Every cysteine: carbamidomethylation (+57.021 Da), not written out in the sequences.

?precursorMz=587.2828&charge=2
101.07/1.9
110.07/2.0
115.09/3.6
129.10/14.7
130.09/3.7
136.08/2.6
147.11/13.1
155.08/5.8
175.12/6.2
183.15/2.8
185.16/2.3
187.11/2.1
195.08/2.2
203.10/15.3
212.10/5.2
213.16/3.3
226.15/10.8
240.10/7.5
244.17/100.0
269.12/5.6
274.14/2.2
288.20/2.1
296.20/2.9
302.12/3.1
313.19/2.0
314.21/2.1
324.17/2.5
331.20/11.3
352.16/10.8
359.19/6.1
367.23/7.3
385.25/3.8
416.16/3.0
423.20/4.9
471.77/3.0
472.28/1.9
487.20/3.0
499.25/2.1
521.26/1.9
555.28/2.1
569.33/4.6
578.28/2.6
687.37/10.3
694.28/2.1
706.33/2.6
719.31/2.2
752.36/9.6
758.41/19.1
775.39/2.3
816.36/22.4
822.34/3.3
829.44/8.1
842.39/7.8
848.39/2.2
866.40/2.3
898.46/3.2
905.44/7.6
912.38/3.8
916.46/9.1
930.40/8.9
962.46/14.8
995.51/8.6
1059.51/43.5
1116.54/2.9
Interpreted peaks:
147.11	y(1)
244.17	y(2)
359.19	y(3)
472.28	y(4)
687.37	y(6)
758.41	y(7)
905.44	y(8)
962.46	y(9)
1059.51	y(10)
1116.54	y(11)
212.10	b(3)
269.12	b(4)
416.16	b(5)
487.20	b(6)
930.40	b(10)
129.10	y(1)-H2O
130.09	y(1)-NH3
226.15	y(2)-H2O
898.46	y(9)-CH4SO
995.51	y(10)-CH4SO
521.26	y(10)-H2O++
352.16	b(5)-CH4SO
423.20	b(6)-CH4SO
866.40	b(10)-CH4SO
912.38	b(10)-H2O
555.28	precursor-CH4SO++
578.28	precursor-H2O++
155.08	int GP
302.12	int PGM(+15.99)
Match: GGPGM(+15.99)ATNIDPK
ID confidence: confident
Mods: oxidation on M5 | Calculated monoisotopic mass: 1172.5496 Da | Error: +1.3 ppm | Share of listed intensity explained: 66% | Backbone bonds with an ion: 10 of 11 | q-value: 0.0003 | Precursor neutral mass: 1172.551 Da

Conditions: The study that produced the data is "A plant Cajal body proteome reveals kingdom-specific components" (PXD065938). Source species: Nicotiana benthamiana. The proteins had been digested by trypsin. Note that fragments of known charge are reported as if singly charged.